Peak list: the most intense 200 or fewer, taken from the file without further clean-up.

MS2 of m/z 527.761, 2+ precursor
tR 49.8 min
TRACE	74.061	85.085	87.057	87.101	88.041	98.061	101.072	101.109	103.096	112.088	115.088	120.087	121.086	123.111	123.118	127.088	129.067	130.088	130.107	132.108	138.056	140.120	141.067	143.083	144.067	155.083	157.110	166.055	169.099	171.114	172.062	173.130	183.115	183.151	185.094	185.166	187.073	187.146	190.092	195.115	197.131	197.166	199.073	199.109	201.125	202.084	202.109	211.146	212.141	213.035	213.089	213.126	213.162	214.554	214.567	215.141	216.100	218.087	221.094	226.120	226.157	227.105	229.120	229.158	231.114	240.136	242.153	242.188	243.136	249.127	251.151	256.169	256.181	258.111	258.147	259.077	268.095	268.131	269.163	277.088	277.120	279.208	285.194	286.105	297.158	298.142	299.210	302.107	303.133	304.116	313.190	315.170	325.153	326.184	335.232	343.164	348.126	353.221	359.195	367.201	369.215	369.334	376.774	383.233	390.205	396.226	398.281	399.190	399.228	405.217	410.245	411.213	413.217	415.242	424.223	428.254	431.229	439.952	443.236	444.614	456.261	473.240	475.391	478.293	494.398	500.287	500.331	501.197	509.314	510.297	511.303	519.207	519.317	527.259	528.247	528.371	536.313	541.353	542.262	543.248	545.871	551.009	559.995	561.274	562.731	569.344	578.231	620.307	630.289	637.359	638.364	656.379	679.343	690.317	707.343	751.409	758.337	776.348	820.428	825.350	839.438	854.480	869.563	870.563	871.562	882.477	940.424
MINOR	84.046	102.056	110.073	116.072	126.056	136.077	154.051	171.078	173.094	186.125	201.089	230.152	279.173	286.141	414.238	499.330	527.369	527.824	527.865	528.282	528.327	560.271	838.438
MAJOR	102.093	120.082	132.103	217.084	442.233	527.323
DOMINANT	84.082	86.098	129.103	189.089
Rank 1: SESNTKEFL
Posterior probability: 0.99
Mods: none
Chemical formula: C45H71N11O18
Calculated monoisotopic mass: 1053.4979 Da
Intensity explained: 35%
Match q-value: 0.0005
Protein: Autophagy-related protein 2 homolog B (ATG2B, Q96BY7)
Location: 1182-1190
Protein's organism: Homo sapiens
Neutral mass: 1053.507 Da
Stretches of unproven order: S1-E2, K6-E7
Interpreted peaks: {"74.061": "immonium T", "84.046": "immonium E-H2O", "84.082": "immonium K-NH3", "85.085": "immonium K-NH3 isotope", "86.098": "immonium L/I", "87.057": "immonium N", "87.101": "immonium L/I isotope", "101.109": "immonium K", "102.056": "immonium E", "120.082": "immonium F", "121.086": "immonium F isotope", "132.103": "y1", "189.089": "a2", "190.092": "a2 isotope", "199.073": "b2-H2O", "217.084": "b2", "218.087": "b2 isotope", "279.173": "y2", "286.105": "b3-H2O", "303.133": "SNT internal", "304.116": "b3", "359.195": "TKE internal", "367.201": "y6-H2O++", "390.205": "y3-H2O", "405.217": "KEF internal", "411.213": "y7-NH3++", "431.229": "SNTK internal", "473.240": "NTKE internal", "501.197": "b5-H2O", "519.207": "b5", "536.313": "y4", "637.359": "y5", "638.364": "y5 isotope", "751.409": "y6", "758.337": "b7-H2O", "776.348": "b7", "820.428": "y7-H2O", "838.438": "y7", "839.438": "y7 isotope"}

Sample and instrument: The origin of the sample is Homo sapiens. Experimental condition: strain: HAP1; material: cultured cells; extract: HLA class I immunopeptides (W6/32 immunoprecipitation). A protease was not used on the sample before the peptides were measured. These are HCD spectra acquired on Q Exactive HF.